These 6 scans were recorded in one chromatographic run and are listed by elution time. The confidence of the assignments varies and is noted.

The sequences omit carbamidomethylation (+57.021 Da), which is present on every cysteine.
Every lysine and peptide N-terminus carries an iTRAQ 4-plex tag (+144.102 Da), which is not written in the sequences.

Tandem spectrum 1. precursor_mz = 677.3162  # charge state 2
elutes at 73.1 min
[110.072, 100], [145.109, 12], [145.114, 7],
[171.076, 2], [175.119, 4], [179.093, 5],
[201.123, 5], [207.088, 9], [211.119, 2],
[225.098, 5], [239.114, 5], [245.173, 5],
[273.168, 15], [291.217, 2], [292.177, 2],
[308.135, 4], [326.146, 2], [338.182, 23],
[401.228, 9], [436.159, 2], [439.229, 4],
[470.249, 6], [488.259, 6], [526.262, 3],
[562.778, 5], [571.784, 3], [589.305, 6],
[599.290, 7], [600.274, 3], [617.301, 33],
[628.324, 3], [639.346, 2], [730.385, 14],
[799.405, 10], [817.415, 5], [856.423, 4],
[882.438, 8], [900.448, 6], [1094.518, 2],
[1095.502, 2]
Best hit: QQSEISTHS[Phospho]I
Reliability: probable, 95%
Alternatives: QQSEIST[Phospho]HSI (unlikely, 5%)
Too few site-determining ions to place the modification firmly.
PTMs: phosphorylation on S9
Calculated mass: 1352.6095 Da
Order taken from the database: H8-I10
Peak assignments (top candidate):
imm H	110.072
intact tag	145.109
y2-H3PO4	201.123
TH-CO internal	211.119
TH internal	239.114
a1	245.173
b1	273.168
STH-H2O internal	308.135
STH internal	326.146
y3-H3PO4	338.182
b2	401.228
y3	436.159
y4-H3PO4	439.229
b3-H2O	470.249
b3	488.259
y5-H3PO4	526.262
b9-H3PO4++	562.778
a4	589.305
b4-H2O	599.290
b4-NH3	600.274
b4	617.301
prec-H3PO4++	628.324
y6-H3PO4	639.346
b5	730.385
b6-H2O	799.405
b6	817.415
b7-H2O	900.448

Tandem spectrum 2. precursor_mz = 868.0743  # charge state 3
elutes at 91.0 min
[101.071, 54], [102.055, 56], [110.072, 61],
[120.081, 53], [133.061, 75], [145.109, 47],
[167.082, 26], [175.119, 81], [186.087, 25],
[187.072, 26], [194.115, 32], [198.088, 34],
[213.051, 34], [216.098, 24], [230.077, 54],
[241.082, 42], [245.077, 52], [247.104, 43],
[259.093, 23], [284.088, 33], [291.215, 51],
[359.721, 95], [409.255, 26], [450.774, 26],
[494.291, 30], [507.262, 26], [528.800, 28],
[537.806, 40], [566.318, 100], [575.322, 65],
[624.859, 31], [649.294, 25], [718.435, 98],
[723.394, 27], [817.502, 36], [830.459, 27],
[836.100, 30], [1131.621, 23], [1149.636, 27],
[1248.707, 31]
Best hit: KVSDVTSSGVQSFDEEEGDANN
Reliability: probable, 90%
PTMs: only the fixed ones
Calculated mass: 2601.1922 Da
Order taken from the database: K1-D4, T6-G9, Q11-A20
Peak assignments:
imm Q	101.071
imm E	102.055
imm F	120.081
y1	133.061
intact tag	145.109
AN internal	186.087
EG internal	187.072
QS-H2O internal	198.088
QS internal	216.098
y2-NH3	230.077
EE-H2O internal	241.082
DE internal	245.077
y2	247.104
EE internal	259.093
b4++	359.721
b5++	409.255
b6-H2O++	450.774
b7-H2O++	494.291
b8-H2O++	537.806
b9-H2O++	566.318
b9++	575.322
b10++	624.859
b4	718.435
b12-H2O++	723.394
b5	817.502
b9-H2O	1131.621
b9	1149.636
b10	1248.707

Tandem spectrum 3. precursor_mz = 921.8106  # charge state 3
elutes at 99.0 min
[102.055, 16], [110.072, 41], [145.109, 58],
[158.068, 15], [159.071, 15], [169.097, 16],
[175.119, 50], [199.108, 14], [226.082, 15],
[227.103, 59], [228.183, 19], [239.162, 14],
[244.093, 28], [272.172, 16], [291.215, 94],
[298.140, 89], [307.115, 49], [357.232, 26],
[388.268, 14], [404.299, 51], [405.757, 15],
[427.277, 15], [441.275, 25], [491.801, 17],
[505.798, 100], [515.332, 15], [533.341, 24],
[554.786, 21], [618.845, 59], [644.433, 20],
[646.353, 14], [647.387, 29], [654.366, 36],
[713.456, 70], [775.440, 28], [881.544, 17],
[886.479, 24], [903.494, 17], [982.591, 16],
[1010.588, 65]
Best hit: VQKS[Phospho]PAEPEAVNEIQQNELK
Reliability: confident, 99%
PTMs: phosphorylation on S4
Calculated mass: 2762.4217 Da
Order taken from the database: V1-K3, S4-E7, P8-I14
Peak assignments:
imm E	102.055
intact tag	145.109
PA internal	169.097
EP-CO internal	199.108
NE-H2O internal	226.082
EP internal	227.103
NE internal	244.093
y1	291.215
PAE internal	298.140
b4-H3PO4++	357.232
y2	404.299
b5-H3PO4++	405.757
b6-H3PO4++	441.275
b7-H3PO4++	505.798
y3-H2O	515.332
y3	533.341
b7++	554.786
b9-H3PO4++	618.845
b3	644.433
y4	647.387
b10-H3PO4++	654.366
b4-H3PO4	713.456
y5	775.440
b6-H3PO4	881.544
y6-NH3	886.479
y6	903.494
b7-H3PO4	1010.588

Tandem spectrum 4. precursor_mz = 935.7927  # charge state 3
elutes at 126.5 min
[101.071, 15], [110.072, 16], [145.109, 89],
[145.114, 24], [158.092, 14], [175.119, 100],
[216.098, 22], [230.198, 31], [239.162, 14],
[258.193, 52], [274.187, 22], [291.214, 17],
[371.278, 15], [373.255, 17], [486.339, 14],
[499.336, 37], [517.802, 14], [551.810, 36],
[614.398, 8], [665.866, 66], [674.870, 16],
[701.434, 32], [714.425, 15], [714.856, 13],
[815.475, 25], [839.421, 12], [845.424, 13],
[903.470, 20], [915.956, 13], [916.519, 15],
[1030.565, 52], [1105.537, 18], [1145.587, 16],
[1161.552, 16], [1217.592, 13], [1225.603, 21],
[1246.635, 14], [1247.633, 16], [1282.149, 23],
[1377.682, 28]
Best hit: LLQSQYRS[Phospho]LDMTDNTNSQLVVR
Reliability: confident, 98%
PTMs: phosphorylation on S8
Calculated mass: 2804.3650 Da
Order taken from the database: S4-Q5, Y6-D10
Peak assignments:
imm Q	101.071
intact tag	145.109
y1-NH3	158.092
y1	175.119
QS internal	216.098
a1	230.198
b1	258.193
y2	274.187
b2	371.278
y3	373.255
y4	486.339
b3	499.336
b8-H3PO4++	551.810
y5	614.398
b10-H3PO4++	665.866
y6	701.434
b5	714.425
b10++	714.856
y7	815.475
b13-H3PO4++	839.421
y16-H3PO4++	915.956
y8	916.519
y9	1030.565
y10	1145.587
y21-H3PO4++	1225.603
y11	1246.635
y11 13C	1247.633
y12	1377.682

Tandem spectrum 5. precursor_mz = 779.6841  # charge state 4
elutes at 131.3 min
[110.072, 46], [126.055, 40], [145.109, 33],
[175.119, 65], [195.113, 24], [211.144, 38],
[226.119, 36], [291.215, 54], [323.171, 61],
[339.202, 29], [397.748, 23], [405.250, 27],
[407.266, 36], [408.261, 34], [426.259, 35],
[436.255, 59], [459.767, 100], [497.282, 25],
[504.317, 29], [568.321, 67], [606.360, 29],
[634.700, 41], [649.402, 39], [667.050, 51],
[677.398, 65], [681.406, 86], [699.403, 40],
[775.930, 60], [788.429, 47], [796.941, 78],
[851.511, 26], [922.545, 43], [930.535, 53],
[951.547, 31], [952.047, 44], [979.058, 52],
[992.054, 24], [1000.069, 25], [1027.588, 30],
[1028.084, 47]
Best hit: TPPGALLGAPPPLVPAPRPSS[Phospho]PPRAPGPAR
Reliability: likely, 75%
Alternatives: TPPGALLGAPPPLVPAPRPS[Phospho]SPPRAPGPAR (unlikely, 10%)
Too few site-determining ions to place the modification firmly.
Peak assignments (top candidate):
intact tag	145.109
y1	175.119
PGA internal	226.119
PPGA internal	323.171
PGAL internal	339.202
PPPL internal	405.250
PPLV internal	407.266
PPGAL internal	436.255
y9++	459.767
b4	497.282
PPPLV internal	504.317
b5	568.321
b6	681.406
y16-H3PO4++	796.941
b8	851.511
b9	922.545
y19-H3PO4++	951.547
y19-H3PO4++ 13C	952.047
y20-H3PO4++	1000.069

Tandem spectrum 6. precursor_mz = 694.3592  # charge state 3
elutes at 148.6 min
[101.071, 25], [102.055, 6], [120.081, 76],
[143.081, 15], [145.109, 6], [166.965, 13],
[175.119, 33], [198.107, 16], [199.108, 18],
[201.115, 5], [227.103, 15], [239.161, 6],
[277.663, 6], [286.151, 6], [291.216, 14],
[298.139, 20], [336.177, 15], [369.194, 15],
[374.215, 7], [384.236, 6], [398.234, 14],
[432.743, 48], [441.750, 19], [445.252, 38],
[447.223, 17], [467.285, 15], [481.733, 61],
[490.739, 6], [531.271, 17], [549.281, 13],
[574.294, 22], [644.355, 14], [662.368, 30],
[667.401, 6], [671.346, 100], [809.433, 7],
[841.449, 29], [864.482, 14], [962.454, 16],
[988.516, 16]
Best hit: RPS[Phospho]SLQSLFGLPEAAGAR
Reliability: possible, 60%
Alternatives: RPSS[Phospho]LQSLFGLPEAAGAR (unlikely, 35%)
Too few site-determining ions to place the modification firmly.
Peak assignments (top candidate):
imm Q	101.071
imm E	102.055
imm F	120.081
AA internal	143.081
intact tag	145.109
y1	175.119
PE-CO internal	199.108
PE internal	227.103
b4-H3PO4++	277.663
y3-NH3	286.151
PEA internal	298.139
y7++	336.177
y4	374.215
b6-H3PO4++	398.234
b7-H3PO4++	441.750
y5	445.252
b6++	447.223
b3-H3PO4	467.285
b7-H2O++	481.733
b7++	490.739
y6	574.294
b5-H3PO4	667.401
y7	671.346
y9	841.449
b7-H2O	962.454
y10	988.516

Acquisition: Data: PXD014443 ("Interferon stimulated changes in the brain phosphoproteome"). The sample was prepared from Mus musculus. Experimental condition: material: primary astrocytes; extract: singly phosphorylated peptides; fraction: 2. enzyme=trypsin. Spectra from Q Exactive.